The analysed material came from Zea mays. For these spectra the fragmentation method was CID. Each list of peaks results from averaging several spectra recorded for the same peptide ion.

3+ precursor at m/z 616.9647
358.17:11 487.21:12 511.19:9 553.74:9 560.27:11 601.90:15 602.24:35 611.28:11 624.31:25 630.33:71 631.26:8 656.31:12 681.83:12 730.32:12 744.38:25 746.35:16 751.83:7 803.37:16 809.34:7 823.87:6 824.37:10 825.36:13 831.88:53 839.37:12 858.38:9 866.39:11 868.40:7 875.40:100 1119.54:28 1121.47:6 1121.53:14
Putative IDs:
- VSGNEDKPFMNPGISEK, near certain, 99%
PTMs: none
Formula: C79H125N21O28S
Share of listed intensity explained: 77%
Bond coverage: 9 of 16
Annotated peaks: b4+ = 358.17, b5+ = 487.21, y10++ = 560.27, b6+ = 602.24, prec-NH3+++ = 611.28, y11++ = 624.31, y6+ = 630.33, y12++ = 681.83, b7+ = 730.32, y7+ = 744.38, y13++ = 746.35, y14++ = 803.37, y15++ = 831.88, y8-NH3+ = 858.38, y16-H2O++ = 866.39, y8+ = 875.40, y10+ = 1119.54